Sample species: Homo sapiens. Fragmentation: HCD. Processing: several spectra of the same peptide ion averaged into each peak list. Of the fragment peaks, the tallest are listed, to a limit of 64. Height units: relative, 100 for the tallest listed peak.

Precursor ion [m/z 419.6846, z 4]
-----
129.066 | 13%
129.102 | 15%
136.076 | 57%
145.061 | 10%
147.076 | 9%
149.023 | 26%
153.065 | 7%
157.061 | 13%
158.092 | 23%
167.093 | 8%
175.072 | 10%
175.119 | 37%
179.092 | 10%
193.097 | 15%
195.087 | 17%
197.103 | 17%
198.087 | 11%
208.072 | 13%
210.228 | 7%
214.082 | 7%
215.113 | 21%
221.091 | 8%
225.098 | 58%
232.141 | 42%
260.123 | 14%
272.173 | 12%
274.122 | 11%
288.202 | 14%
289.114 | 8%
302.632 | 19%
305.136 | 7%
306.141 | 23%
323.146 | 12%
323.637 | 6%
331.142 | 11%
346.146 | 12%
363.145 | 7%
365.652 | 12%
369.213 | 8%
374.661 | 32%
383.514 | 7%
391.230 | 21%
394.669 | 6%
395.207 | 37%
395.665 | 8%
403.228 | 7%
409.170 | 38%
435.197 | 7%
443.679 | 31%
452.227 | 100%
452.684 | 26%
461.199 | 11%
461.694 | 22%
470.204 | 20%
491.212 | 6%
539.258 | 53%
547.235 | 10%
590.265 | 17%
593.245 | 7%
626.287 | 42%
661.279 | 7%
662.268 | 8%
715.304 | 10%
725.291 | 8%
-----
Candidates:
#1 SHGQHGSGSSQSSGYGR	high, 99%
Molecular formula: C65H98N26O27; Calculated mass: 1674.7095 Da; Share of listed intensity explained: 68%; Protein match: Hornerin (HRNR, Q86YZ3); Species: Homo sapiens; Order not fixed by the main ion series: S1-H2, G3-H5
Explained peaks: y4 at 452.227; b2 at 225.098; imm. Y at 136.076; y5 at 539.258; y2 at 232.141; y6 at 626.287; b9-H2O^2+ at 409.170; y3 at 395.207; y1 at 175.119; b8^2+ at 374.661; b10-H2O^2+ at 452.684; y1-NH3 at 158.092; b10^2+ at 461.694; y2-NH3 at 215.113; b6^2+ at 302.632; internal-HG at 195.087; a2 at 197.103; internal-GY-CO at 193.097; internal-SS-H2O at 157.061; b7^2+ at 346.146; internal-HGQ at 323.146; b8-H2O^2+ at 365.652; b5^2+ at 274.122; b5 at 547.235; internal-SS at 175.072; internal-GS at 145.061; internal-SS-CO at 147.076; internal-GSGS at 289.114; internal-GY at 221.091; internal-HG-CO at 167.093; y4-NH3 at 435.197; y6-NH3^2+ at 305.136